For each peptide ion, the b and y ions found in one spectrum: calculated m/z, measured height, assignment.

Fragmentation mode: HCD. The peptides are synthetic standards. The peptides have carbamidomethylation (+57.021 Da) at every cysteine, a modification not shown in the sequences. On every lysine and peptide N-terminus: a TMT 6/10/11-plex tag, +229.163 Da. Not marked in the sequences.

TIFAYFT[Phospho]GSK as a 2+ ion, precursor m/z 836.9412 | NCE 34
m/z:331.218; ab:95.0; ion:b1,
m/z:376.276; ab:75.0; ion:y1,
m/z:444.302; ab:84.0; ion:b2,
m/z:463.308; ab:11.0; ion:y2,
m/z:520.329; ab:100.0; ion:y3,
m/z:591.370; ab:83.0; ion:b3,
m/z:662.407; ab:89.0; ion:b4,
m/z:825.471; ab:55.0; ion:b5,
m/z:972.539; ab:21.0; ion:b6

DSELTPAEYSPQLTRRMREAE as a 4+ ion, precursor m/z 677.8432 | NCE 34
m/z:148.060; ab:5.0; ion:y1,
m/z:345.197; ab:16.0; ion:b1,
m/z:432.229; ab:9.0; ion:b2,
m/z:462.914; ab:1.0; ion:y11^3,
m/z:491.925; ab:1.0; ion:y12^3,
m/z:504.241; ab:1.0; ion:y4,
m/z:546.279; ab:5.0; ion:y13^3,
m/z:561.272; ab:100.0; ion:b3,
m/z:589.293; ab:2.0; ion:y14^3,
m/z:635.282; ab:2.0; ion:y5,
m/z:645.323; ab:40.0; ion:y16^3,
m/z:674.356; ab:70.0; ion:b4,
m/z:679.006; ab:2.0; ion:y17^3,
m/z:693.867; ab:10.0; ion:y11^2,
m/z:737.383; ab:11.0; ion:y12^2,
m/z:775.404; ab:32.0; ion:b5,
m/z:818.915; ab:22.0; ion:y13^2,
m/z:854.438; ab:5.0; ion:b20^3,
m/z:883.436; ab:15.0; ion:y14^2,
m/z:918.955; ab:21.0; ion:y15^2,
m/z:943.493; ab:2.0; ion:b7,
m/z:947.484; ab:4.0; ion:y7,
m/z:967.481; ab:27.0; ion:y16^2,
m/z:1072.536; ab:2.0; ion:b8

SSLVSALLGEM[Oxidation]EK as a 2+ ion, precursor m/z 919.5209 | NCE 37
m/z:317.202; ab:30.0; ion:b1,
m/z:376.276; ab:55.0; ion:y1,
m/z:404.234; ab:55.0; ion:b2,
m/z:505.318; ab:26.0; ion:y2,
m/z:517.318; ab:100.0; ion:b3,
m/z:616.387; ab:85.0; ion:b4,
m/z:652.354; ab:9.0; ion:y3,
m/z:703.419; ab:57.0; ion:b5,
m/z:781.396; ab:3.0; ion:y4,
m/z:838.418; ab:18.0; ion:y5,
m/z:951.502; ab:9.0; ion:y6,
m/z:1000.624; ab:64.0; ion:b8,
m/z:1057.646; ab:15.0; ion:b9,
m/z:1064.586; ab:6.0; ion:y7,
m/z:1135.623; ab:5.0; ion:y8,
m/z:1186.688; ab:19.0; ion:b10,
m/z:1222.655; ab:9.0; ion:y9,
m/z:1321.724; ab:3.0; ion:y10,
m/z:1333.724; ab:1.0; ion:b11,
m/z:1434.807; ab:1.0; ion:y11,
m/z:1462.766; ab:2.0; ion:b12,
m/z:1521.840; ab:1.0; ion:y12

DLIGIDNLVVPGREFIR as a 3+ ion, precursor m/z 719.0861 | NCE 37
m/z:175.119; ab:75.0; ion:y1,
m/z:288.203; ab:4.0; ion:y2,
m/z:345.197; ab:44.0; ion:b1,
m/z:435.271; ab:18.0; ion:y3,
m/z:437.748; ab:29.0; ion:y7^2,
m/z:458.281; ab:35.0; ion:b2,
m/z:487.283; ab:11.0; ion:y8^2,
m/z:536.817; ab:7.0; ion:y9^2,
m/z:564.314; ab:6.0; ion:y4,
m/z:571.365; ab:43.0; ion:b3,
m/z:593.359; ab:6.0; ion:y10^2,
m/z:628.387; ab:44.0; ion:b4,
m/z:650.380; ab:100.0; ion:y11^2,
m/z:707.894; ab:5.0; ion:y12^2,
m/z:741.471; ab:23.0; ion:b5,
m/z:764.436; ab:2.0; ion:y13^2,
m/z:777.437; ab:1.0; ion:y6,
m/z:792.946; ab:19.0; ion:y14^2,
m/z:796.472; ab:3.0; ion:b13^2,
m/z:849.489; ab:13.0; ion:y15^2,
m/z:856.498; ab:49.0; ion:b6,
m/z:860.993; ab:6.0; ion:b14^2,
m/z:874.489; ab:25.0; ion:y7,
m/z:906.031; ab:21.0; ion:y16^2,
m/z:934.528; ab:11.0; ion:b15^2,
m/z:970.541; ab:41.0; ion:b7,
m/z:973.558; ab:7.0; ion:y8,
m/z:991.070; ab:9.0; ion:b16^2,
m/z:1072.626; ab:5.0; ion:y9,
m/z:1083.625; ab:15.0; ion:b8,
m/z:1182.693; ab:6.0; ion:b9,
m/z:1281.762; ab:3.0; ion:b10,
m/z:1299.753; ab:1.0; ion:y11

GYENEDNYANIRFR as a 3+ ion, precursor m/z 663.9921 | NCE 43
m/z:175.119; ab:100.0; ion:y1,
m/z:287.192; ab:36.0; ion:b1,
m/z:296.190; ab:4.0; ion:y4^2,
m/z:322.187; ab:32.0; ion:y2,
m/z:450.255; ab:70.0; ion:b2,
m/z:470.262; ab:7.0; ion:y7^2,
m/z:478.288; ab:4.0; ion:y3,
m/z:527.283; ab:20.0; ion:y8^2,
m/z:579.298; ab:57.0; ion:b3,
m/z:693.341; ab:48.0; ion:b4,
m/z:705.415; ab:5.0; ion:y5,
m/z:776.453; ab:5.0; ion:y6,
m/z:822.383; ab:14.0; ion:b5,
m/z:937.410; ab:25.0; ion:b6,
m/z:1051.453; ab:9.0; ion:b7

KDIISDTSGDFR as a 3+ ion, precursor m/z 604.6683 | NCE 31
m/z:175.119; ab:5.0; ion:y1,
m/z:294.218; ab:2.0; ion:b1^2,
m/z:322.187; ab:100.0; ion:y2,
m/z:351.731; ab:47.0; ion:b2^2,
m/z:408.273; ab:12.0; ion:b3^2,
m/z:464.815; ab:9.0; ion:b4^2,
m/z:508.331; ab:2.0; ion:b5^2,
m/z:565.845; ab:15.0; ion:b6^2,
m/z:616.369; ab:3.0; ion:b7^2,
m/z:659.885; ab:1.0; ion:b8^2,
m/z:682.315; ab:3.0; ion:y6,
m/z:745.909; ab:32.0; ion:b10^2,
m/z:884.374; ab:2.0; ion:y8

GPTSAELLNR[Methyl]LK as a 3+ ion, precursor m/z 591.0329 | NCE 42
m/z:287.192; ab:48.0; ion:b1,
m/z:330.242; ab:4.0; ion:y3^2,
m/z:376.276; ab:89.0; ion:y1,
m/z:384.244; ab:2.0; ion:b2,
m/z:387.263; ab:5.0; ion:y4^2,
m/z:443.805; ab:3.0; ion:y5^2,
m/z:485.292; ab:13.0; ion:b3,
m/z:489.360; ab:78.0; ion:y2,
m/z:500.347; ab:34.0; ion:y6^2,
m/z:564.869; ab:3.0; ion:y7^2,
m/z:572.324; ab:34.0; ion:b4,
m/z:600.387; ab:5.0; ion:y8^2,
m/z:641.869; ab:9.0; ion:b10^2,
m/z:643.361; ab:42.0; ion:b5,
m/z:643.903; ab:10.0; ion:y9^2,
m/z:659.477; ab:2.0; ion:y3,
m/z:694.427; ab:5.0; ion:y10^2,
m/z:698.411; ab:2.0; ion:b11^2,
m/z:742.954; ab:30.0; ion:y11^2,
m/z:772.404; ab:100.0; ion:b6,
m/z:885.488; ab:35.0; ion:b7,
m/z:998.572; ab:10.0; ion:b8,
m/z:999.688; ab:6.0; ion:y6,
m/z:1112.615; ab:6.0; ion:b9,
m/z:1128.730; ab:6.0; ion:y7,
m/z:1199.767; ab:5.0; ion:y8,
m/z:1286.799; ab:7.0; ion:y9,
m/z:1387.847; ab:5.0; ion:y10

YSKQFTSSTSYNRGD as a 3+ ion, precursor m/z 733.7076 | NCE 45
m/z:134.045; ab:19.0; ion:y1,
m/z:191.066; ab:10.0; ion:y2,
m/z:231.109; ab:16.0; ion:y4^2,
m/z:347.167; ab:28.0; ion:y3,
m/z:393.234; ab:91.0; ion:b1,
m/z:419.265; ab:53.0; ion:b3^2,
m/z:461.210; ab:31.0; ion:y4,
m/z:480.266; ab:42.0; ion:b2,
m/z:483.295; ab:100.0; ion:b4^2,
m/z:556.829; ab:50.0; ion:b5^2,
m/z:607.353; ab:39.0; ion:b6^2,
m/z:624.274; ab:23.0; ion:y5,
m/z:650.869; ab:45.0; ion:b7^2,
m/z:694.385; ab:34.0; ion:b8^2,
m/z:711.306; ab:37.0; ion:y6,
m/z:744.909; ab:17.0; ion:b9^2,
m/z:788.425; ab:12.0; ion:b10^2,
m/z:812.353; ab:19.0; ion:y7,
m/z:899.385; ab:25.0; ion:y8,
m/z:903.945; ab:10.0; ion:y14^2,
m/z:986.417; ab:43.0; ion:y9,
m/z:1087.465; ab:32.0; ion:y10,
m/z:1234.533; ab:31.0; ion:y11,
m/z:1362.592; ab:11.0; ion:y12

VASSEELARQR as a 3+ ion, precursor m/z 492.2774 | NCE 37
m/z:175.119; ab:55.7; ion:y1,
m/z:230.143; ab:2.3; ion:y3^2,
m/z:265.662; ab:3.4; ion:y4^2,
m/z:303.178; ab:19.3; ion:y2,
m/z:322.204; ab:54.5; ion:y5^2,
m/z:329.239; ab:26.1; ion:b1,
m/z:386.725; ab:43.2; ion:y6^2,
m/z:400.276; ab:28.4; ion:b2,
m/z:451.246; ab:4.5; ion:y7^2,
m/z:459.279; ab:4.5; ion:y3,
m/z:487.308; ab:55.7; ion:b3,
m/z:494.762; ab:8.0; ion:y8^2,
m/z:530.316; ab:11.4; ion:y4,
m/z:538.278; ab:13.6; ion:y9^2,
m/z:573.797; ab:63.6; ion:y10^2,
m/z:574.340; ab:65.9; ion:b4,
m/z:586.827; ab:27.3; ion:b9^2,
m/z:643.400; ab:8.0; ion:y5,
m/z:650.857; ab:40.9; ion:b10^2,
m/z:703.382; ab:100.0; ion:b5,
m/z:772.442; ab:8.0; ion:y6,
m/z:832.425; ab:88.6; ion:b6,
m/z:901.485; ab:4.5; ion:y7,
m/z:945.509; ab:8.0; ion:b7,
m/z:988.517; ab:6.8; ion:y8,
m/z:1016.546; ab:4.5; ion:b8,
m/z:1075.549; ab:6.8; ion:y9,
m/z:1146.586; ab:10.2; ion:y10

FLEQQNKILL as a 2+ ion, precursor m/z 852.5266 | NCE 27
m/z:377.239; ab:20.0; ion:b1,
m/z:490.323; ab:13.0; ion:b2,
m/z:619.365; ab:17.0; ion:b3,
m/z:673.895; ab:37.0; ion:b7^2,
m/z:715.528; ab:4.0; ion:y4,
m/z:730.437; ab:93.0; ion:b8^2,
m/z:747.424; ab:6.0; ion:b4,
m/z:786.979; ab:100.0; ion:b9^2,
m/z:829.571; ab:6.0; ion:y5,
m/z:875.482; ab:5.0; ion:b5,
m/z:957.629; ab:4.0; ion:y6,
m/z:989.525; ab:2.0; ion:b6,
m/z:1085.688; ab:7.0; ion:y7,
m/z:1214.731; ab:5.0; ion:y8,
m/z:1327.815; ab:4.0; ion:y9

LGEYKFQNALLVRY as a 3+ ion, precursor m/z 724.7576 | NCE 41
m/z:182.081; ab:6.0; ion:y1,
m/z:338.182; ab:25.0; ion:y2,
m/z:343.254; ab:58.0; ion:b1,
m/z:400.276; ab:25.0; ion:b2,
m/z:437.251; ab:12.0; ion:y3,
m/z:525.323; ab:83.0; ion:b5^2,
m/z:529.318; ab:57.0; ion:b3,
m/z:550.335; ab:18.0; ion:y4,
m/z:598.858; ab:30.0; ion:b6^2,
m/z:662.887; ab:43.0; ion:b7^2,
m/z:692.382; ab:23.0; ion:b4,
m/z:719.908; ab:100.0; ion:b8^2,
m/z:734.456; ab:24.0; ion:y6,
m/z:740.945; ab:15.0; ion:y10^2,
m/z:755.427; ab:99.0; ion:b9^2,
m/z:811.969; ab:49.0; ion:b10^2,
m/z:822.477; ab:12.0; ion:y11^2,
m/z:848.499; ab:21.0; ion:y7,
m/z:868.511; ab:14.0; ion:b11^2,
m/z:915.509; ab:17.0; ion:y13^2,
m/z:918.045; ab:11.0; ion:b12^2,
m/z:976.557; ab:16.0; ion:y8,
m/z:1123.626; ab:19.0; ion:y9

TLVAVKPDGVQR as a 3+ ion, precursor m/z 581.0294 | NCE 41
m/z:175.119; ab:33.0; ion:y1,
m/z:303.178; ab:3.0; ion:y2,
m/z:331.218; ab:23.0; ion:b1,
m/z:444.302; ab:27.0; ion:b2,
m/z:459.267; ab:100.0; ion:y4,
m/z:514.806; ab:4.0; ion:y7^2,
m/z:535.871; ab:37.0; ion:b6^2,
m/z:543.370; ab:25.0; ion:b3,
m/z:564.340; ab:4.0; ion:y8^2,
m/z:574.294; ab:4.0; ion:y5,
m/z:599.859; ab:8.0; ion:y9^2,
m/z:614.407; ab:28.0; ion:b4,
m/z:641.910; ab:31.0; ion:b8^2,
m/z:649.393; ab:7.0; ion:y10^2,
m/z:670.421; ab:16.0; ion:b9^2,
m/z:671.347; ab:28.0; ion:y6,
m/z:705.935; ab:16.0; ion:y11^2,
m/z:713.476; ab:15.0; ion:b5,
m/z:719.955; ab:6.0; ion:b10^2,
m/z:783.985; ab:8.0; ion:b11^2,
m/z:1028.605; ab:5.0; ion:y7,
m/z:1127.673; ab:7.0; ion:y8,
m/z:1198.711; ab:8.0; ion:y9,
m/z:1297.779; ab:2.0; ion:y10

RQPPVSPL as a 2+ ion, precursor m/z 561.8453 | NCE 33
m/z:132.102; ab:1.0; ion:y1,
m/z:229.155; ab:100.0; ion:y2,
m/z:316.187; ab:29.0; ion:y3,
m/z:354.721; ab:6.0; ion:b4^2,
m/z:386.271; ab:11.0; ion:b1,
m/z:404.256; ab:18.0; ion:b5^2,
m/z:447.772; ab:45.0; ion:b6^2,
m/z:496.298; ab:10.0; ion:b7^2,
m/z:512.308; ab:2.0; ion:y5,
m/z:514.330; ab:15.0; ion:b2,
m/z:609.361; ab:21.0; ion:y6,
m/z:737.419; ab:1.0; ion:y7,
m/z:807.504; ab:11.0; ion:b5,
m/z:894.536; ab:19.0; ion:b6